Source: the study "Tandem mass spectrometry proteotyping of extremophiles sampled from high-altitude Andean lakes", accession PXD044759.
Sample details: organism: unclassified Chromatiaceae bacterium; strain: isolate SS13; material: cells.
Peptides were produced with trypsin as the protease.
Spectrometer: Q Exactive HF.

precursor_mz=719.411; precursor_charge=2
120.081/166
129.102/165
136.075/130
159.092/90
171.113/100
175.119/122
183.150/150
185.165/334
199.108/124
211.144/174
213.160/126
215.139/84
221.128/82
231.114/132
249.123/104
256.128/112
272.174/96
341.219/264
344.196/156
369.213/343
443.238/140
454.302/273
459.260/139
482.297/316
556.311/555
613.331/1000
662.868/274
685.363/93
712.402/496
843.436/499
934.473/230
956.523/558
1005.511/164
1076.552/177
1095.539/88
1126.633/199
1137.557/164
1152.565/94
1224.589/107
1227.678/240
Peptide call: IPTGILMVGPPGTGK, very high, 99%
Chemical formula: C65H112N16O18S | Theoretical neutral mass: 1436.8061 Da | Explained intensity: 69% | Observed mass: 1436.807 Da
What each peak is:
m/z 129.102: y1-H2O
m/z 171.113: internal GI
m/z 183.150: a2
m/z 199.108: internal PT
m/z 211.144: b2
m/z 256.128: internal PTG
m/z 341.219: a4
m/z 344.196: y4-H2O
m/z 369.213: b4
m/z 454.302: a5
m/z 459.260: y5
m/z 482.297: b5
m/z 556.311: y6
m/z 613.331: y7
m/z 662.868: y14²⁺
m/z 712.402: y8
m/z 843.436: y9
m/z 956.523: y10
m/z 1126.633: y12
m/z 1227.678: y13